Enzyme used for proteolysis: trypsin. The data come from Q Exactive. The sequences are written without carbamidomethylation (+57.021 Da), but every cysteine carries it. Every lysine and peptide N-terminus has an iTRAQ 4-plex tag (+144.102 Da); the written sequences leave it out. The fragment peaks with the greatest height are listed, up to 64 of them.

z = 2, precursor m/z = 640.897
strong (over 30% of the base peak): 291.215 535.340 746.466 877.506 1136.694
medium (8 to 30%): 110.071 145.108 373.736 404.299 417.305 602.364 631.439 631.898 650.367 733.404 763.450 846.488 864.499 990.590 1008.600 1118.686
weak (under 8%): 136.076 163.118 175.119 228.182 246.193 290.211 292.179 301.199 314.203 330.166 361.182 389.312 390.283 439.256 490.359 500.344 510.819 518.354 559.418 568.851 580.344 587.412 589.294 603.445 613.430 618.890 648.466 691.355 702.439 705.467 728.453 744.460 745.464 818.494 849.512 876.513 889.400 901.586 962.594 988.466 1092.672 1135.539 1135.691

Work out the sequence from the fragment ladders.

Precursor m/z 640.897 at 2+ works out to 1279.779 Da neutral mass.

Starting from water plus a proton (19.018), the y series reads from the C-terminus:
y1 291.215: +272.197 = K(+144.10)
y2 404.299: +113.084 = L/I
y3 535.340: +131.041 = M
y4 650.367: +115.027 = D
y5 763.450: +113.083 = L/I
y6 864.499: +101.049 = T
From the final y ion to the whole peptide (MH+): 416.29 = K(+144.10) with the terminal +144.10

Here is the b series, read from the N-terminus and starting from a proton (1.007):
b1 417.305: +416.298 = K(+144.10) with the terminal +144.10
b2 518.354: +101.049 = T
b3 631.439: +113.085 = L/I
b4 746.466: +115.027 = D
b5 877.506: +131.040 = M
b6 990.590: +113.084 = L/I
What remains between the final b ion and the whole peptide (MH+, less water)? 272.19 = K(+144.10)

The matching peptide is KTLDMIK; 1279.790 Da is its calculated mass. Note that the steps do not separate L from I.

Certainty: 90%
Matched peaks: 746.466 is b4; 291.215 is y1; 535.340 is y3; 877.506 is b5; 404.299 is y2; 864.499 is y6; 373.736 is b4(2+); 145.108 is whole tag; 650.367 is y4; 990.590 is b6; 846.488 is y6-18; 763.450 is y5; 631.898 is parent-18(2+); 631.439 is b3; 417.305 is b1; 330.166 is internal TLD; 518.354 is b2; 849.512 is a5; 603.445 is a3; 500.344 is b2-18; 962.594 is a6; 490.359 is a2; 728.453 is b4-18; 389.312 is a1; 439.256 is b5(2+); 613.430 is b3-18